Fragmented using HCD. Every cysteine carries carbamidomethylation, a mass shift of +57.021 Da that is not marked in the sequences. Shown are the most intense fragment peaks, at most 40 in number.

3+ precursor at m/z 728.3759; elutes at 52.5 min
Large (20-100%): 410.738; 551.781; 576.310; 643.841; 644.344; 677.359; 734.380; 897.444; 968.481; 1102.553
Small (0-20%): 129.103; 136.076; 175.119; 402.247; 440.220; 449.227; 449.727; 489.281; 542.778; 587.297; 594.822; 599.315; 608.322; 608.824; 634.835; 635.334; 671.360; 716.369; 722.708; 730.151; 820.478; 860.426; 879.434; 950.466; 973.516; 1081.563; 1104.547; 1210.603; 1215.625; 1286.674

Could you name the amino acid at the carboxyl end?
It is arginine (R).

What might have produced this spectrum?
KTSVSGNWIEIAYGTSSGAVR (confidence 0.99)

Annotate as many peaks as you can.
  175.12 y1 +R
  402.25 y4 +GAV
  489.28 y5 +S
  576.31 y6 +S
  677.36 y7 +T
  734.38 y8 +G
  897.44 y9 +Y
  449.23 y9^2
  968.48 y10 +A
  1081.56 y11 +I
  1210.60 y12 +E
  860.43 b8
  973.52 b9 +I
  1102.55 b10 +E
  551.78 b10^2
  608.32 b11^2 +I
  1286.67 b12 +A
  643.84 b12^2
  716.37 y8-H2O
  879.43 y9-H2O
  440.22 y9-H2O^2
  950.47 y10-H2O
  542.78 b10-H2O^2
  599.32 b11-H2O^2
  634.84 b12-H2O^2
  635.33 b12-NH3^2
  136.08 immonium Y
  449.73 y9^2+i
  608.82 b11^2+i
  644.34 b12^2+i